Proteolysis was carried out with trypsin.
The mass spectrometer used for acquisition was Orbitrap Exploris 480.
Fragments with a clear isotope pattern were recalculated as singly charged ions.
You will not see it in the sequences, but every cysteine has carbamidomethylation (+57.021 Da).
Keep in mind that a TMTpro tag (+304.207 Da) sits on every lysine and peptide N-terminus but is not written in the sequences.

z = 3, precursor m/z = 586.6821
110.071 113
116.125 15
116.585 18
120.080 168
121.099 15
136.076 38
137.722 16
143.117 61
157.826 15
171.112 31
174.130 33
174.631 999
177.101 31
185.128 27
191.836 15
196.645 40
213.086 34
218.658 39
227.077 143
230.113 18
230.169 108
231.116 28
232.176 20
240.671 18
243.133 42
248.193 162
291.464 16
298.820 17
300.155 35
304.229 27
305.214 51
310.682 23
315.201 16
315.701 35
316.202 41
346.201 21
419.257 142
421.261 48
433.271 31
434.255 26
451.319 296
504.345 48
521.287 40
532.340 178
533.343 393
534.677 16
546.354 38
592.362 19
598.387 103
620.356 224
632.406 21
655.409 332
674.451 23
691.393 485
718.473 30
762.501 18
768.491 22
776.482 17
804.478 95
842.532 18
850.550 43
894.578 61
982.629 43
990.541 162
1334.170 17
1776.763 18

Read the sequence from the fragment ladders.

Neutral precursor mass: 1757.024 Da, from m/z 586.6821 at charge 3+.

Starting from water plus a proton (19.018), the y series reads from the C-terminus:
y1 451.319: +432.301 = K(+304.21)
y2 598.387: +147.068 = F
y3 655.409: +57.022 = G
y4 768.491: +113.082 = L/I
Mass difference, last y ion to MH+: 989.54 = a gap of unknown composition

b ladder as read from the N-terminus, with a proton (1.007) as the base:
b1 434.255: +433.248 = E with the terminal +304.21
b2 521.287: +87.032 = S
b3 620.356: +99.069 = V
b4 691.393: +71.037 = A
b5 804.478: +113.085 = L/I
b(n) 990.541: +186.063 = a gap that may be W, or A + D, or E + G (this step gives no order)

Together the steps give ESVAL[186.063]LGFK, with each open stretch written as its mass. Each L may be isoleucine.

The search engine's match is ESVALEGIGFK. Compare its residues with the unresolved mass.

EG accounts for the 186.063 gap (calc. 186.064).
The peptide's calculated mass is 1757.022 Da.

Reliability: firm, 99%
Fragment annotation:
imm(F) 120.080
int(LEG) 300.155
intact tag 305.214
b1 434.255
y1 451.319
b2 521.287
a3 592.362
y2 598.387
b3 620.356
y3 655.409
b4 691.393
y4 768.491
a5 776.482
b5 804.478
b7 990.541